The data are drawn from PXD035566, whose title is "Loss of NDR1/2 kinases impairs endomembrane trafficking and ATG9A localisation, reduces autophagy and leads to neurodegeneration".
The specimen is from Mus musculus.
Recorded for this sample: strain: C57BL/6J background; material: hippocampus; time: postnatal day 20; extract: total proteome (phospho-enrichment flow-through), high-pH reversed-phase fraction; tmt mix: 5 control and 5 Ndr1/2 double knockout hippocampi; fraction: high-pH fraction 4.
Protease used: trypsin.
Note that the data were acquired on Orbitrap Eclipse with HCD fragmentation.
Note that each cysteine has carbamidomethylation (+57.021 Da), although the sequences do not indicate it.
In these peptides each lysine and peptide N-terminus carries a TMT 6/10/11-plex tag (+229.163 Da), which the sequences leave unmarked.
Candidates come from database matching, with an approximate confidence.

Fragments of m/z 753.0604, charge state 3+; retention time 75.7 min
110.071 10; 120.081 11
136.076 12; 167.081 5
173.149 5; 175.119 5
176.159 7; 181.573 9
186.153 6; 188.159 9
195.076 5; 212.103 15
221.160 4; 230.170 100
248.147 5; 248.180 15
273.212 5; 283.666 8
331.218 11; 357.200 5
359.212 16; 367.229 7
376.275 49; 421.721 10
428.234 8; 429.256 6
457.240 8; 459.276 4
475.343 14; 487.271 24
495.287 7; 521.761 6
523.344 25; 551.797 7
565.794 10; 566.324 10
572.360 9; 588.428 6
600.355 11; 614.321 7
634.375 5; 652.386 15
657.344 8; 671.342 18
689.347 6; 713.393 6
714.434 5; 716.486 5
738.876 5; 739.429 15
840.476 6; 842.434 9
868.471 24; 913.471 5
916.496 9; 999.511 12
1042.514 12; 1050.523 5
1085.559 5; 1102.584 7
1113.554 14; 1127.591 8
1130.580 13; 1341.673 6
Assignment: EQIREMNPNYTEFK (prob. 99%)
Elemental formula: C94[13C]8H159N23[15N]2O30S
Matched intensity: 62%
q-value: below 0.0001
Neutral mass: 2256.159 Da
Peaks accounted for: 120.081 is imm F | 136.076 is imm Y | 212.103 is NP internal | 230.170 is cleaved tag | 331.218 is a1 | 359.212 is b1 | 376.275 is y1 | 459.276 is a2 | 487.271 is b2 | 523.344 is y2 | 565.794 is b7^2 | 572.360 is a3 | 600.355 is b3 | 614.321 is b8^2 | 634.375 is y3-H2O | 652.386 is y3 | 671.342 is b9^2 | 739.429 is b4-NH3 | 868.471 is b5-NH3 | 916.496 is y5 | 999.511 is b6-NH3 | 1102.584 is a7 | 1113.554 is b7-NH3 | 1127.591 is y7 | 1130.580 is b7 | 1341.673 is b9